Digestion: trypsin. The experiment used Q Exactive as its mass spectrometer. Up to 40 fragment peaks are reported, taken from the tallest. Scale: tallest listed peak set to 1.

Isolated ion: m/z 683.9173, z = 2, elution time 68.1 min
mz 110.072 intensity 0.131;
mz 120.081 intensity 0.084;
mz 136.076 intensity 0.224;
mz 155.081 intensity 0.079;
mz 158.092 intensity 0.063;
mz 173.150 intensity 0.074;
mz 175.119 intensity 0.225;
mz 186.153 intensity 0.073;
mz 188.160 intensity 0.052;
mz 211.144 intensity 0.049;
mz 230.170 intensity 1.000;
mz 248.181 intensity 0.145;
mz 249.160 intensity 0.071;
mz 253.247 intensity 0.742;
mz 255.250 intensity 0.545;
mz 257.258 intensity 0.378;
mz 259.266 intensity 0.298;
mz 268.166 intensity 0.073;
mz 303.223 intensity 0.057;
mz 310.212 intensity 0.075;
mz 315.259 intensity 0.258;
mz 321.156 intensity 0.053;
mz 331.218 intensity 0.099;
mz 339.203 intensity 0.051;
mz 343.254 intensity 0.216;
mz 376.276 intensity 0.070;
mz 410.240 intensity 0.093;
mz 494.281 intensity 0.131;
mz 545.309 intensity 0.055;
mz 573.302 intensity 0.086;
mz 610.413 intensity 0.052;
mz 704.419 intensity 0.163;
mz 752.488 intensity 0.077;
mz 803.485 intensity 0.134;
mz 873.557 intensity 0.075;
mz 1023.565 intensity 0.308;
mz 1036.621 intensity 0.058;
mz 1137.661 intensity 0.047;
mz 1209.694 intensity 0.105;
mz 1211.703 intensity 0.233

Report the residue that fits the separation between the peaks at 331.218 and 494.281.
Taking the difference yields 163.063, in agreement with tyrosine (Y), residue mass 163.063.

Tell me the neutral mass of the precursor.
Evaluating 2 × (m/z − 1.00728) gives 1365.820 Da.

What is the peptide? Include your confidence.
- [TMT6plex]-TYPIVLYLR 99%

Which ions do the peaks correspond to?
Y immonium	136.076
y1-NH3	158.092
y1	175.119
cleaved tag	230.170
a1	303.223
b1	331.218
b2	494.281
b4	704.419
b5	803.485
y7	873.557
y8	1036.621

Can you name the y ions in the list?
y1, y7 and y8.

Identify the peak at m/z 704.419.
m/z 704.419 is identified as b4, representing the first 4 residues (TYPI), charge 1+.